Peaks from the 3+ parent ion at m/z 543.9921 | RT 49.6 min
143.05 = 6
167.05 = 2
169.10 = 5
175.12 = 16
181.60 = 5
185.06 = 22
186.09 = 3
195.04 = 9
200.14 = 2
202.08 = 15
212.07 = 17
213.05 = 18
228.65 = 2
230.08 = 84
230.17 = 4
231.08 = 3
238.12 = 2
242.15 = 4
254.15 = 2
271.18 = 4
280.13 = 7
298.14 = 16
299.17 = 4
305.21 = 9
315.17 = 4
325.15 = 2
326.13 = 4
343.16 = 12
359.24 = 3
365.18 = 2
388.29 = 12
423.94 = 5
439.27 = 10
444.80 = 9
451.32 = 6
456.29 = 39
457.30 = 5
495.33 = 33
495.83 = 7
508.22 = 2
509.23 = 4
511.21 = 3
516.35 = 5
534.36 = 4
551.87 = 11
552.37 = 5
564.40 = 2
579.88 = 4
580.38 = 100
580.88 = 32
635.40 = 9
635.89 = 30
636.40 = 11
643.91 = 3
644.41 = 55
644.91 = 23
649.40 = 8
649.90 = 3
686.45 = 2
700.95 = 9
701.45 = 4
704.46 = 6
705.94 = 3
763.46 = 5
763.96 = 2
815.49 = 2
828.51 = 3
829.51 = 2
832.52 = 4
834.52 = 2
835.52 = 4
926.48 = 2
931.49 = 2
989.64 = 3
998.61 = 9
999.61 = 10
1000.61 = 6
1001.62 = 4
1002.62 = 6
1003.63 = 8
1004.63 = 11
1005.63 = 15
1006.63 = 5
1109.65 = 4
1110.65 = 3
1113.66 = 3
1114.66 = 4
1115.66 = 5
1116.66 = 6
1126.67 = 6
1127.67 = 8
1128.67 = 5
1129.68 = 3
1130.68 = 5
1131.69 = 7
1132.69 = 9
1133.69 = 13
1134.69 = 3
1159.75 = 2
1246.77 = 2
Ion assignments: -
Ranked matches: unknown
Precursor neutral mass: 1628.954 Da

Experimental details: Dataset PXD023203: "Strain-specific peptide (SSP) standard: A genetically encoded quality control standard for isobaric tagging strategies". Sample organism: Mus musculus. Sample details: material: liver; mixed channels: liver from 8 mouse strains (129S1/SvImJ, A/J, C57BL/6J, CAST/EiJ, NOD/ShiLtJ, NZO/HlLtJ, PWK/PhJ, WSB/EiJ). The sample was digested using trypsin. Fragmentation: HCD; instrument: Orbitrap Eclipse. Fragment tolerance: 0.5 m/z.